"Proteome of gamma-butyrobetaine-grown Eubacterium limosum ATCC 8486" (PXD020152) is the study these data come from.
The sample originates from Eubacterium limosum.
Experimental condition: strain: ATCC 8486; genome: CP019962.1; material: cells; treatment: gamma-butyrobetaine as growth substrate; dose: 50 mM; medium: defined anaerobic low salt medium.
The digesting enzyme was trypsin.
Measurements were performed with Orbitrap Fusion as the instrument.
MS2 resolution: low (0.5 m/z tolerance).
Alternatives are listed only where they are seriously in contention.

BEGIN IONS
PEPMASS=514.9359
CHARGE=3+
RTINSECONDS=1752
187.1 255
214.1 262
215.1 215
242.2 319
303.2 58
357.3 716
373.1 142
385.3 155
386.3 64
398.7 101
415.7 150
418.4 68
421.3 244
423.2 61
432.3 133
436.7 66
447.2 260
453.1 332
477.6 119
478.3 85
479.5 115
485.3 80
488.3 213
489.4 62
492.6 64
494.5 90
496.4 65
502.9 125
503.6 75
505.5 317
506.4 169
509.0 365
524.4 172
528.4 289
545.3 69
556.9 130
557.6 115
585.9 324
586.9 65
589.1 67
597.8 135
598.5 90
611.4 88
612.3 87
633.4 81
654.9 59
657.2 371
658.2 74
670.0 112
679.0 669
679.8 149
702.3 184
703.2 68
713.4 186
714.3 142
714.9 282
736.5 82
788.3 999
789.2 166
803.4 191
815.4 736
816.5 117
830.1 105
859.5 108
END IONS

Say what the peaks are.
{"y3": 303.2, "y4": 432.3, "y5": 545.3, "y7": 713.4, "y7 2+": 357.3, "y8 2+": 421.3, "y9 2+": 478.3, "y11 2+": 585.9, "y12 2+": 679.0, "y12 3+": 453.1, "y13 2+": 736.5, "b2": 187.1, "b3": 373.1, "b4": 488.3, "b5": 589.1, "b6": 702.3, "b7 2+": 415.7, "y2-H2O": 214.1, "y10 2+ or y5-NH3": 528.4, "parent-H2O 3+": 509.0, "b4 13C": 489.4, "b6 13C": 703.2}

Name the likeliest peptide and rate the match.
1. ADWDTLKPALEAGR - firm

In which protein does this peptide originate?
5-hydroxy-benzimidazole O-methyltransferase BzaC (bzaC, A0ABT5UUN2), residues 112 to 125 (shared; other genes: 1).

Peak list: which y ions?
y3, y4, y5, y7, y8, y9, y11, y12 and y13.

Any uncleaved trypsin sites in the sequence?
Zero missed sites.

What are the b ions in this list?
b2, b3, b4, b5, b6 and b7.